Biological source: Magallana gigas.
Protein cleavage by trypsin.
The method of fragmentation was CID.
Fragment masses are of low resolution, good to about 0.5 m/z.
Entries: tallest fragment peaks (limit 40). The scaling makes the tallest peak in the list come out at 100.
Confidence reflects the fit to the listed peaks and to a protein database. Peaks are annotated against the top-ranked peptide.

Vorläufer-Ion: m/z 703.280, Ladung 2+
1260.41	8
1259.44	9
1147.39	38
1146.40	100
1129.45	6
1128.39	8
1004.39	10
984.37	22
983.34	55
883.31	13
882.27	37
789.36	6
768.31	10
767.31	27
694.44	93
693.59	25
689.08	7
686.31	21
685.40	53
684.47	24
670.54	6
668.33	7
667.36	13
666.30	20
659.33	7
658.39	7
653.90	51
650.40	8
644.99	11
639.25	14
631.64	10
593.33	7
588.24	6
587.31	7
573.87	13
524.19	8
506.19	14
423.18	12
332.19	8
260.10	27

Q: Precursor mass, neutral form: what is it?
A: 1404.545 Da, calculated as (m/z − 1.00728) × 2.

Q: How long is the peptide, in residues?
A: Residues: 11.

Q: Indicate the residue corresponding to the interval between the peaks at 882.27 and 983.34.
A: Difference 101.07, in line with threonine (T) (residue mass 101.05).

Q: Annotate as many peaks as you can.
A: 332.19 (y3 +GQK), 666.30 (y5 +C(cam)C(pam)), 767.31 (y6 +T), 882.27 (y7 +D), 983.34 (y8 +T), 1146.40 (y9 +Y), 573.87 (y9++), 653.90 (y10++ +C(cam)), 260.10 (b2 +VC(cam)), 423.18 (b3 +Y), 524.19 (b4 +T), 639.25 (b5 +D), 1259.44 (b10), 1128.39 (y9-H2O), 506.19 (y4 or b4-H2O), 694.44 (precursor-H2O++), 768.31 (y6 13C), 883.31 (y7 13C), 984.37 (y8 13C), 1147.39 (y9 13C), 1260.41 (b10 13C)

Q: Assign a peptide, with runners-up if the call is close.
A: {"VC(cam)YTDTC(cam)C(pam)GQK": "90%"}

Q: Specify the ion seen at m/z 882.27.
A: Ion: y7. m/z: 882.27. Corresponds to the last 7 residues (DTCCGQK), charge 1+.

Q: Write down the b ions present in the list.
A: b2, b3, b4, b5 and b10.

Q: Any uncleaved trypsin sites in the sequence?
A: None present.

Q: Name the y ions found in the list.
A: y3, y5, y6, y7, y8, y9 and y10.